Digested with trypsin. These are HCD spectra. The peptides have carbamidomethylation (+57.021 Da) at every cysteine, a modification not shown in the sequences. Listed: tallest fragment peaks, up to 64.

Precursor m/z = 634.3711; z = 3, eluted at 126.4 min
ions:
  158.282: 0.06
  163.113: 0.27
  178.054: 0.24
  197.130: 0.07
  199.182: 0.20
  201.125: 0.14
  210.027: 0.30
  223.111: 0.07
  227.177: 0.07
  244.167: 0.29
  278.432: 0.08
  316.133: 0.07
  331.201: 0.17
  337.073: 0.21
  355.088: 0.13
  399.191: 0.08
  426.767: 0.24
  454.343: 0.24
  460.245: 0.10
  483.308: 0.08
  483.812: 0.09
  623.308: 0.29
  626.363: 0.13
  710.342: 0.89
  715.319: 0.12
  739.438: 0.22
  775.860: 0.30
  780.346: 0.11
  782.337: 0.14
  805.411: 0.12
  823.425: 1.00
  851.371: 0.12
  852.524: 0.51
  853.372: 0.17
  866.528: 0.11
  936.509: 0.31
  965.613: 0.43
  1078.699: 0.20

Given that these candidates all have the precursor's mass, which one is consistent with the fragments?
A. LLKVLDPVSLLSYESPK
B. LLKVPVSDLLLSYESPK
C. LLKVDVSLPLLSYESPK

B, sequence LLKVPVSDLLLSYESPK. Matches (b and y ions) = 12 for A, 14 for B and 12 for C.

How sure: very high
Matched peaks: {"y2": 244.167, "y3": 331.201, "y4": 460.245, "y5": 623.308, "y6": 710.342, "y7": 823.425, "y8": 936.509, "b2": 227.177, "b4": 454.343, "b8": 852.524, "b8++": 426.767, "b9": 965.613, "b9++": 483.308, "b10": 1078.699, "y7-H2O": 805.411, "a2": 199.182, "int(VP)": 197.130, "int(LS)": 201.125, "int(PVSD)": 399.191, "b9++ isotope": 483.812}